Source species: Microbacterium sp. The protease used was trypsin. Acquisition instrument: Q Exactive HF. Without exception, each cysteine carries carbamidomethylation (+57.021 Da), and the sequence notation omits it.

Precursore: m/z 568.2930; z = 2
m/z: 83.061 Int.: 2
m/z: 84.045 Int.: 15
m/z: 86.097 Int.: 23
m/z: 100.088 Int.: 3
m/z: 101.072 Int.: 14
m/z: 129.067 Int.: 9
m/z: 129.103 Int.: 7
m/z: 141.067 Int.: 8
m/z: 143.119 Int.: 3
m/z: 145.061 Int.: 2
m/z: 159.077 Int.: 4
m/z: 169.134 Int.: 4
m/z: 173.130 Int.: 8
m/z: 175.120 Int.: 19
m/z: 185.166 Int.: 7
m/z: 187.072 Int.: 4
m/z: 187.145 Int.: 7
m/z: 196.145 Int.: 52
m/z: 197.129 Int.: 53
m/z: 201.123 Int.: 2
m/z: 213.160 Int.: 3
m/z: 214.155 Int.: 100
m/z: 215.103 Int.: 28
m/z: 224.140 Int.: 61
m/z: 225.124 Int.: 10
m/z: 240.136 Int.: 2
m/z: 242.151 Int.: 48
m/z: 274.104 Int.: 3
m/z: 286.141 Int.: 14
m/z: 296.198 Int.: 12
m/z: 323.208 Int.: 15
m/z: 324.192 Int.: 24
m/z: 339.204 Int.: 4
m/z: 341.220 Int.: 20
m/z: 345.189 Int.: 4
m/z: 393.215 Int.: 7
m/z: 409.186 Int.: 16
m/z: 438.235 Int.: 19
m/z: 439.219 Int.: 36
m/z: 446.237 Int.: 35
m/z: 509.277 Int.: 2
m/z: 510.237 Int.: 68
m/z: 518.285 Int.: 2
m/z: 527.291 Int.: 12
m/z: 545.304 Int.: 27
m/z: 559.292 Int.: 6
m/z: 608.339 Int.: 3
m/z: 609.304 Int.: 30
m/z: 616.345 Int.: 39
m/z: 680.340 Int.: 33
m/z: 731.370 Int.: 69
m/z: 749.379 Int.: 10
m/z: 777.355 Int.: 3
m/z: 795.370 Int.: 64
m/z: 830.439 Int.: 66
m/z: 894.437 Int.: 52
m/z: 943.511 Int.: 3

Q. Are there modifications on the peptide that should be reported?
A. Modified: yes (oxidation on M9).

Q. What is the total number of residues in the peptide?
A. Residue count: 10.

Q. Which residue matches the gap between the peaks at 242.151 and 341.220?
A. Here the gap is 99.069, a match for valine (V) with its residue mass of 99.068.

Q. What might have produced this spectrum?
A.
  QLVDAVTSM[+15.9949]R (almost certain, 99%)

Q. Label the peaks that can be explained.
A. 84.045 imm. Q-NH3; 86.097 imm. L/I; 101.072 a1; 159.077 internal DA-CO; 173.130 internal VT-CO; 175.120 y1; 185.166 internal LV-CO; 187.072 internal DA; 201.123 internal VT; 213.160 internal LV; 214.155 a2; 215.103 internal VD; 224.140 b2-H2O; 225.124 b2-NH3; 242.151 b2; 286.141 internal VDA; 323.208 b3-H2O; 324.192 b3-NH3; 341.220 b3; 345.189 y3-CH4SO; 409.186 y3; 438.235 b4-H2O; 439.219 b4-NH3; 446.237 y4-CH4SO; 509.277 b5-H2O; 510.237 y4; 545.304 y5-CH4SO; 559.292 prec-H2O^2; 608.339 b6-H2O; 609.304 y5; 616.345 y6-CH4SO; 680.340 y6; 731.370 y7-CH4SO; 777.355 y7-H2O; 795.370 y7; 830.439 y8-CH4SO; 894.437 y8

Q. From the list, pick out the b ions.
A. b2 and b3.

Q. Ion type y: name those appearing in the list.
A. y1, y3, y4, y5, y6, y7 and y8.

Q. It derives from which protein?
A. L-glutamate gamma-semialdehyde dehydrogenase (MLI01_22490, A0A4Y4BAM9, Microbacterium maritypicum), residues 778 to 787; the same sequence is also encoded elsewhere (other genes: 3).